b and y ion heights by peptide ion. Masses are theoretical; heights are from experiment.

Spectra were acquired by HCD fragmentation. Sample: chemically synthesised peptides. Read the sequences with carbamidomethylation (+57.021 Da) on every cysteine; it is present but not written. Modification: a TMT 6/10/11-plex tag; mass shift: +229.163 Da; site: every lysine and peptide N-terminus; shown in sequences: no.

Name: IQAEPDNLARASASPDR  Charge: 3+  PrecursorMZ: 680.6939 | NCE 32
175.119; 599 [y1]
343.254; 210 [b1]
387.199; 40 [y3]
465.741; 20 [y9(2+)]
471.313; 90 [b2]
474.231; 40 [y4]
542.350; 80 [b3]
545.268; 30 [y5]
579.305; 999 [y11(2+)]
632.300; 60 [y6]
669.372; 80 [b10(2+)]
671.393; 470 [b4]
685.345; 589 [y13(2+)]
703.337; 110 [y7]
749.866; 40 [y14(2+)]
783.925; 50 [b13(2+)]
785.384; 70 [y15(2+)]
827.442; 160 [b14(2+)]
849.414; 180 [y16(2+)]
883.472; 320 [b6]
933.481; 529 [b16(2+)]
997.515; 60 [b7]

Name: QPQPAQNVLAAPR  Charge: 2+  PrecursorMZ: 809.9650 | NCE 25
175.119; 10 [y1]
272.172; 50 [y2]
343.209; 30 [y3]
358.229; 999 [b1]
414.246; 30 [y4]
455.282; 20 [b2]
518.799; 40 [y10(2+)]
527.330; 20 [y5]
583.340; 180 [b3]
626.398; 10 [y6]
631.354; 150 [y12(2+)]
740.441; 20 [y7]
751.430; 20 [b5]
868.500; 10 [y8]
879.489; 20 [b6]
1036.590; 240 [y10]
1092.600; 20 [b8]
1164.648; 20 [y11]
1205.684; 30 [b9]
1261.701; 869 [y12]
1276.721; 40 [b10]
1347.758; 50 [b11]

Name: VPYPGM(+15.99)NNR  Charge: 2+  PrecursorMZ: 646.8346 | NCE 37
175.119; 108 [y1]
289.162; 31 [y2]
329.239; 999 [b1]
352.661; 31 [y6(2+)]
403.205; 46 [y3]
426.291; 46 [b2]
589.355; 230 [b3]
607.262; 15 [y5]
704.314; 77 [y6]
743.429; 61 [b5]
890.464; 15 [b6]
964.431; 261 [y8]

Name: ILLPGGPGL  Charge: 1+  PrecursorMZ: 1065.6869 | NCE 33
286.176; 90 [y3]
343.198; 70 [y4]
343.254; 280 [b1]
456.338; 789 [b2]
497.272; 519 [y6]
569.422; 999 [b3]
610.356; 60 [y7]
723.497; 50 [b5]
780.518; 120 [b6]

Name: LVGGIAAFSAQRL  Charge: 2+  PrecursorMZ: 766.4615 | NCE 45
132.102; 30 [y1]
288.203; 100 [y2]
343.254; 999 [b1]
416.262; 50 [y3]
442.323; 230 [b2]
487.299; 40 [y4]
499.344; 140 [b3]
556.366; 410 [b4]
574.331; 30 [y5]
669.450; 320 [b5]
721.399; 30 [y6]
740.487; 330 [b6]
792.436; 20 [y7]
811.524; 210 [b7]
863.473; 40 [y8]
958.592; 40 [b8]
976.557; 10 [y9]
1033.579; 20 [y10]
1045.624; 20 [b9]
1090.600; 80 [y11]
1189.669; 90 [y12]
1244.720; 20 [b11]

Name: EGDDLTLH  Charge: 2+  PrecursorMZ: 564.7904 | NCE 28
156.077; 999 [y1]
269.161; 170 [y2]
359.213; 20 [b1]
370.208; 40 [y3]
483.293; 40 [y4]
531.261; 90 [b3]
598.320; 30 [y5]
646.288; 230 [b4]
759.372; 130 [b5]
860.420; 360 [b6]
973.504; 420 [b7]

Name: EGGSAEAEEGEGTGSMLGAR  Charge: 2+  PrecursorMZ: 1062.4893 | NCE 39
175.119; 659 [y1]
246.156; 90 [y2]
303.178; 220 [y3]
359.213; 869 [b1]
416.234; 190 [b2]
473.256; 320 [b3]
547.302; 120 [y5]
560.288; 589 [b4]
631.325; 420 [b5]
634.334; 110 [y6]
691.356; 250 [y7]
760.367; 999 [b6]
792.403; 80 [y8]
831.405; 539 [b7]
849.425; 809 [y9]
960.447; 609 [b8]
978.467; 70 [y10]
1035.489; 729 [y11]
1089.490; 410 [b9]
1146.511; 240 [b10]
1164.531; 390 [y12]
1275.554; 330 [b11]
1293.574; 150 [y13]
1332.575; 60 [b12]
1364.611; 440 [y14]
1433.623; 40 [b13]
1490.644; 40 [b14]
1493.654; 130 [y15]
1564.691; 110 [y16]
1577.677; 50 [b15]
1651.723; 60 [y17]
1708.717; 70 [b16]
1765.766; 130 [y19]
1949.860; 60 [b19]